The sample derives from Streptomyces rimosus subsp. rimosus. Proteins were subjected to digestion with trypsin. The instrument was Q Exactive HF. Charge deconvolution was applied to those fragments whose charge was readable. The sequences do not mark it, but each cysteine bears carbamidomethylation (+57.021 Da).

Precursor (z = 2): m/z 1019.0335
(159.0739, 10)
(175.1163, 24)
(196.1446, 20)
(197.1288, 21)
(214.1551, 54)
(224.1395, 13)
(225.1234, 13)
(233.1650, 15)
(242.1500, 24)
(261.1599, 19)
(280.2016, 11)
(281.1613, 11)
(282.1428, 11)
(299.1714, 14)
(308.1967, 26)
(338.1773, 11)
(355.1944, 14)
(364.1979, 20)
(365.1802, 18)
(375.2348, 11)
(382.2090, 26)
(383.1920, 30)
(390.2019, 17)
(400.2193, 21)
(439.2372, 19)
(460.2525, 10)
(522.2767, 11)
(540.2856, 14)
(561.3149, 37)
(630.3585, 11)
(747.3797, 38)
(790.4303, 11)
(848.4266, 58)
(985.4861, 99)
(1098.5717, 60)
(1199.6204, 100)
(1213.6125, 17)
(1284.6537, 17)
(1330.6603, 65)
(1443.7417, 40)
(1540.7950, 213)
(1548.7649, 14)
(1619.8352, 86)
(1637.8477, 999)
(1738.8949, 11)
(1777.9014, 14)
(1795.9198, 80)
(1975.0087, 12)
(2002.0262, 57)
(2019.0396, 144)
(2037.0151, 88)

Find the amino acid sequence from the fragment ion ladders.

The precursor at m/z 1019.0335 with charge 2+ has a neutral mass of 2036.052 Da.

Reading the y ions from the C-terminus, with water plus a proton (19.018) as the start:
y1 175.1163: +156.0985 = R
y3 375.2348: +200.1185 = tentatively L/I + S, or T + V, order unknown
y4 561.3149: +186.0801 = W
y ion 747.3797: +186.0648 = tentatively W, or A + D, or E + G, order unknown
y ion 848.4266: +101.0469 = T
y ion 985.4861: +137.0595 = H
y ion 1098.5717: +113.0856 = L/I
y ion 1199.6204: +101.0487 = T
y ion 1330.6603: +131.0399 = M
y ion 1443.7417: +113.0814 = L/I
y ion 1540.7950: +97.0533 = P
y ion 1637.8477: +97.0527 = P
y ion 1738.8949: +101.0472 = T
y ion 1795.9198: +57.0249 = G
Delta mass, final y ion to intact peptide (MH+): 241.14 = tentatively L/I + Q, order unknown

Reading from the N-terminal end, the b series starts at a proton (1.007):
b2 242.1500: +241.1427 = tentatively L/I + Q, order unknown
b3 299.1714: +57.0214 = G
b4 400.2193: +101.0479 = T

The steps fix [241.1427]GTPPLMTLHT[186.0648]W[200.1185]R, where a mass stands for residues that they leave open. L stands for leucine or isoleucine, which have the same mass.

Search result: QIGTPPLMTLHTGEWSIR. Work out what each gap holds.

241.1427 Da is QI, whose residues add up to 241.143.
186.0648 Da is GE, whose residues add up to 186.064.
200.1185 Da is SI, whose residues add up to 200.116.
The whole peptide comes to 2036.051 Da, against 2036.052 measured.

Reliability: almost certain, 99%
Identified fragments:
* 175.1163 = y1
* 214.1551 = a2
* 224.1395 = b2-18
* 225.1234 = b2-17
* 242.1500 = b2
* 281.1613 = b3-18
* 282.1428 = b3-17
* 299.1714 = b3
* 308.1967 = int. PPL
* 375.2348 = y3
* 382.2090 = b4-18
* 383.1920 = b4-17
* 400.2193 = b4
* 439.2372 = int. PPLM
* 540.2856 = int. PPLMT
* 561.3149 = y4
* 747.3797 = y6
* 848.4266 = y7
* 985.4861 = y8
* 1098.5717 = y9
* 1199.6204 = y10
* 1330.6603 = y11
* 1443.7417 = y12
* 1540.7950 = y13
* 1619.8352 = y14-18
* 1637.8477 = y14
* 1738.8949 = y15
* 1777.9014 = y16-18
* 1795.9198 = y16